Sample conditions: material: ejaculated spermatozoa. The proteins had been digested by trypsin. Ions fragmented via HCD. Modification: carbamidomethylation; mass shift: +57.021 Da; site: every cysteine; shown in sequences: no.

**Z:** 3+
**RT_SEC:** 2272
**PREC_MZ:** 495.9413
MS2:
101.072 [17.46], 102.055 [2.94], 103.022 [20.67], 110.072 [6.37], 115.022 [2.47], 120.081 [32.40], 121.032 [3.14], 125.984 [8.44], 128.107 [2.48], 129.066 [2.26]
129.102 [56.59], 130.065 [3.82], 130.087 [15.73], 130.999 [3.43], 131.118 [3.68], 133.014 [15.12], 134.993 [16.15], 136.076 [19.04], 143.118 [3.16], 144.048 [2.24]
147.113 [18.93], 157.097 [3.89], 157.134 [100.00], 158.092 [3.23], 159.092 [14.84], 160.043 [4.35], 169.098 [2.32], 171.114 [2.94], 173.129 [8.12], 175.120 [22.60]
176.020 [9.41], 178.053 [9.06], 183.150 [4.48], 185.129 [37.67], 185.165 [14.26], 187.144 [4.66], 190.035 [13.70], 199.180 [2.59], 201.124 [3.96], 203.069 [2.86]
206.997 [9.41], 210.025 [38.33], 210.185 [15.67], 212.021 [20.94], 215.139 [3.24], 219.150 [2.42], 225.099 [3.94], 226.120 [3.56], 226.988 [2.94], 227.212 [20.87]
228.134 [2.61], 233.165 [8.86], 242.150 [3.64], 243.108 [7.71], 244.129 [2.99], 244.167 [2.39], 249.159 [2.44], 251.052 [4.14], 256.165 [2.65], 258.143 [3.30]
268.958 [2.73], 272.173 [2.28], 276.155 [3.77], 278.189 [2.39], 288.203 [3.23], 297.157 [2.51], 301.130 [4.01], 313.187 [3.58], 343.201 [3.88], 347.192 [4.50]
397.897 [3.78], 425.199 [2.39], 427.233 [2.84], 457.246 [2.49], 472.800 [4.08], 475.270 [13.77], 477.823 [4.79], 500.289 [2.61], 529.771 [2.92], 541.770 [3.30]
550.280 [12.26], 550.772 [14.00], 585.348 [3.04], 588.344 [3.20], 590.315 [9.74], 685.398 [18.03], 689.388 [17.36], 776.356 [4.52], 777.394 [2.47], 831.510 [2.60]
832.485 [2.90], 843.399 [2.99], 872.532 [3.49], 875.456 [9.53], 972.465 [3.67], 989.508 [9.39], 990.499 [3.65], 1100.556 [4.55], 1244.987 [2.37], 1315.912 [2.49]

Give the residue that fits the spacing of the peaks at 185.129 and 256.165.
Measured gap 71.036 versus residue mass 71.037: a match to alanine (A).

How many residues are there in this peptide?
A total of 13 residues.

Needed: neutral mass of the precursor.
From (m/z − 1.00728) × 3 we get 1484.802 Da.

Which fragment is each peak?
imm Q = 101.072, imm E = 102.055, y1-H2O = 129.102, y1-NH3 = 130.087, y1 = 147.113, a2 = 157.134, imm W = 159.092, b2 = 185.129, b3 = 256.165, y2-H2O = 258.143, y2 = 276.155, internal AIQ = 313.187, y3 = 347.192, internal AIQN = 427.233, y9-H2O 2+ = 550.280, y9-NH3 2+ = 550.772, y5 = 590.315, y6 = 689.388, y7 = 875.456, y8 = 989.508

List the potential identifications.
ALAIQNWVDKAEK
Assignment confidence: 99%

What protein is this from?
Cytoplasmic dynein 2 heavy chain 1 (DYNC2H1, Q8NCM8), residues 4148 to 4160.

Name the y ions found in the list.
y1, y2, y3, y5, y6, y7 and y8.